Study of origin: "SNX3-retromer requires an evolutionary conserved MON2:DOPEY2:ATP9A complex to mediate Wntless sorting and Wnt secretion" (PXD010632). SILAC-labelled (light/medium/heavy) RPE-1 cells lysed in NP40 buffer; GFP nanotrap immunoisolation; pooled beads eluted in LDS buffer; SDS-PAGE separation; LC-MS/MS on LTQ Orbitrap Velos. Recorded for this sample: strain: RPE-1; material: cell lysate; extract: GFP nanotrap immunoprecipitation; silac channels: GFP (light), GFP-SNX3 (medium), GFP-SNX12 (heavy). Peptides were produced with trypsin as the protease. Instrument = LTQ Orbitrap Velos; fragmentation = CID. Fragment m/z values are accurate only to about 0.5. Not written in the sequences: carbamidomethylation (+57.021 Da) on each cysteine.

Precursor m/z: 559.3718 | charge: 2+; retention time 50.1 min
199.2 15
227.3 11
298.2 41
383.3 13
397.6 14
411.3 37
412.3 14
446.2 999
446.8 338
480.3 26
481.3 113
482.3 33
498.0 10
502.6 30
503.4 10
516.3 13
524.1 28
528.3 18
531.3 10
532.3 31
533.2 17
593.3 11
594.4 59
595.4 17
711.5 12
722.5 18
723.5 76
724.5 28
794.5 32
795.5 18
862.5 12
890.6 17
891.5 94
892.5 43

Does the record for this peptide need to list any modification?
Yes, it is modified: a SILAC label on K9 and a heavy SILAC label on R10.

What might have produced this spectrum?
LLPAELPAK[Label:2H(4)]R[Label:13C(6)]
Estimated confidence: 99%

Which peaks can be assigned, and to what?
[(298.2, "y(5) 2+"), (446.2, "y(8) 2+"), (481.3, "y(4)"), (482.3, "y(4) isotope"), (594.4, "y(5)"), (595.4, "y(5) isotope"), (723.5, "y(6)"), (724.5, "y(6) isotope"), (794.5, "y(7)"), (795.5, "y(7) isotope"), (891.5, "y(8)"), (892.5, "y(8) isotope")]

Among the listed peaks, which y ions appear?
y4, y5, y6, y7 and y8.